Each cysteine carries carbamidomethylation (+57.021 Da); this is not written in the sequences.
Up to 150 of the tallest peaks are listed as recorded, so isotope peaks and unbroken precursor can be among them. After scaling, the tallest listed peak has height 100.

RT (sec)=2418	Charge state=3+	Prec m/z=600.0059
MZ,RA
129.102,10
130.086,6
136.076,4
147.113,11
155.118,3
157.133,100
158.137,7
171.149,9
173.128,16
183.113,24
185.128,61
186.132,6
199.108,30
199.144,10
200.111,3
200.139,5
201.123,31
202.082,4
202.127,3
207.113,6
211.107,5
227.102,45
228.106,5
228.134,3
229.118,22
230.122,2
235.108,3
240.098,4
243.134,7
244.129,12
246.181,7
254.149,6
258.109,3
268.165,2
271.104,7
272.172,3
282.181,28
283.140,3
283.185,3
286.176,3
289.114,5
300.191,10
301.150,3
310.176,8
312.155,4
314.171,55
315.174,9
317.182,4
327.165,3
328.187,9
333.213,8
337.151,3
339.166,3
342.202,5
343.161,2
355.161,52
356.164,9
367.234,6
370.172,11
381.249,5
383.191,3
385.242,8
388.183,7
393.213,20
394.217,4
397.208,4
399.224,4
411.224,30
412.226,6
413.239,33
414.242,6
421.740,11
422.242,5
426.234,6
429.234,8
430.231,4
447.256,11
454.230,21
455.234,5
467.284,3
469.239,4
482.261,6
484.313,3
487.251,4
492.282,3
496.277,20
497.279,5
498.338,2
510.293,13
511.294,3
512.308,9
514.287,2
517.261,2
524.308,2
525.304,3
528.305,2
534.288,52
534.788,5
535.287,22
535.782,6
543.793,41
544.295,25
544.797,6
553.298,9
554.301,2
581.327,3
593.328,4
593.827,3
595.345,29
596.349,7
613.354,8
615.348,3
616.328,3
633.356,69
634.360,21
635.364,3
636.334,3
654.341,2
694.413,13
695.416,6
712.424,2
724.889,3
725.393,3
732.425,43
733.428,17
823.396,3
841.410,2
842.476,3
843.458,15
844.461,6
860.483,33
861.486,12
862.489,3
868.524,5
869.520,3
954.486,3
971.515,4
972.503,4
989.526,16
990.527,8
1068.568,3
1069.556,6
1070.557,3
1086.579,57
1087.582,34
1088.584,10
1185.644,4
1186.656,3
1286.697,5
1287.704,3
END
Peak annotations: y1 = 147.113 | y2 = 246.181 | y3 = 333.213 | y4 = 447.256 | y5 = 534.288 | y6 = 633.356 | y6^2+ = 317.182 | y7 = 732.425 | y8 = 860.483 | y9 = 989.526 | y10 = 1086.579 | y10^2+ = 543.793 | y11 = 1185.644 | y11^2+ = 593.328 | y12 = 1286.697 | b2 = 185.128 | b3 = 314.171 | b4 = 413.239 | b5 = 512.308 | b6 = 613.354 | b7 = 712.424 | y1-18 = 129.102 | y1-17 = 130.086 | y4-17 = 430.231 | y5-17 = 517.261 | y6-18 = 615.348 | y6-17 = 616.328 | y8-18 = 842.476 | y8-17 = 843.458 | y8-18^2+ = 421.740 | y9-18 = 971.515 | y9-17 = 972.503 | y10-18 = 1068.568 | y10-17 = 1069.556 | b6-18 = 595.345 | b7-18 = 694.413 | a2 = 157.133 | a3 = 286.176 | a4 = 385.242 | a5 = 484.313 | int VV-28 = 171.149 | int VT-28 = 173.128 | int VT-18 = 183.113 | int PE-28 = 199.108 | int VV = 199.144 | int QV-28 = 200.139 | int VT = 201.123 | int SN = 202.082 | int EV-18 = 211.107 | int PE = 227.102 | int QV = 228.134 | int EV = 229.118 | int EQ-18 = 240.098 | int IE = 243.134 | int EQ = 258.109 | int SNS-18 = 271.104 | int VVT-18 = 282.181 | int VSN-18 = 283.140 | int SNS = 289.114 | int VVT = 300.191 | int VSN = 301.150 | int EVV-18 = 310.176 | int EVV = 328.187 | int PEQ-18 = 337.151 | int IEV = 342.202 | int PEQ = 355.161 | int VSNS = 388.183 | int EVVT = 429.234 | int VPEQ = 454.230 | int PEQVV = 553.298 | a2 M+1 = 158.137 | b2 M+1 = 186.132 | int PE-28 M+1 = 200.111 | int VT M+1 = 202.127 | int PE M+1 = 228.106 | int EV M+1 = 230.122 | int VVT-18 M+1 = 283.185 | b3 M+1 = 315.174 | int PEQ M+1 = 356.164 | b4 M+1 = 414.242 | y8-18^2+ M+1 = 422.242 | int VPEQ M+1 = 455.234 | y5 M+1 = 535.287 | y10^2+ M+1 = 544.295 | y10^2+ M+2 = 544.797 | int PEQVV M+1 = 554.301 | y11^2+ M+1 = 593.827 | b6-18 M+1 = 596.349 | y6 M+1 = 634.360 | y6 M+2 = 635.364 | b7-18 M+1 = 695.416 | y7 M+1 = 733.428 | y8-17 M+1 = 844.461 | y8 M+1 = 861.486 | y8 M+2 = 862.489 | y9 M+1 = 990.527 | y10-17 M+1 = 1070.557 | y10 M+1 = 1087.582 | y10 M+2 = 1088.584 | y11 M+1 = 1186.656 | y12 M+1 = 1287.704
Call: AIEVVTVPEQVVSNSVK (confidence 0.99)
PTMs: none
Elemental formula: C79H136N20O27
Theoretical neutral mass: 1796.9884 Da
Explained intensity: 84%
Cleavages seen: 15 of 16
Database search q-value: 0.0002
Source protein: Fibronectin type III domain protein (RIL182_01851, C7G7M3)
Species: Roseburia intestinalis
Neutral mass: 1796.996 Da

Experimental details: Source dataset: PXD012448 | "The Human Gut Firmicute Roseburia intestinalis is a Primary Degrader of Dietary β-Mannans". Sample from Roseburia intestinalis L1-82. Sample conditions: strain: L1-82; genome: PRJNA30005; medium: YCFA with 0.5% acetylated galactoglucomannan; time: mid-exponential phase. Protease: trypsin. For these measurements the instrument was Q Exactive and fragmentation was done by HCD.